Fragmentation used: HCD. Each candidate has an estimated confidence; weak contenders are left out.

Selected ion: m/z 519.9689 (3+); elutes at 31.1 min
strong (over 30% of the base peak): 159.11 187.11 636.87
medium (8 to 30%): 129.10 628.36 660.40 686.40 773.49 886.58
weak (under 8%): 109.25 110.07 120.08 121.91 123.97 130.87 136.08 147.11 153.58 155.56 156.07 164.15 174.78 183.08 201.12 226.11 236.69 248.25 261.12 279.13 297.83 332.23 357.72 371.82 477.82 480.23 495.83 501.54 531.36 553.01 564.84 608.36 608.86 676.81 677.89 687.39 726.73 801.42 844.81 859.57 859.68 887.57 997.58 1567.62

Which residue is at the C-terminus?
Lysine, symbol K.

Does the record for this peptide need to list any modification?
No.

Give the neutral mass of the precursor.
Computed: 1556.885 Da. Method: (m/z − 1.00728) × 3.

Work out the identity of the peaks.
- 147.11: y1 +K
- 332.23: y3 +GK
- 531.36: y5 +AK
- 660.40: y6 +E
- 773.49: y7 +I
- 886.58: y8 +L
- 564.84: y10++ +NQ
- 608.36: y11++ +S
- 636.87: y12++ +G
- 686.40: y13++ +V
- 187.11: b2 +SV
- 129.10: y1-H2O
- 628.36: y12-NH3++
- 677.89: y13-NH3++
- 159.11: a2
- 608.86: y11++ isotope

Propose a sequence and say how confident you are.
SVVGSNQLIEAKGKK
How sure: 0.99

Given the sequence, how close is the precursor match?
m/z (calc) = 519.9701; error = -2.4 ppm.

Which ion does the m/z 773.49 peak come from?
You are looking at y7 at m/z 773.49, which corresponds to the last 7 residues (IEAKGKK), charge 1+.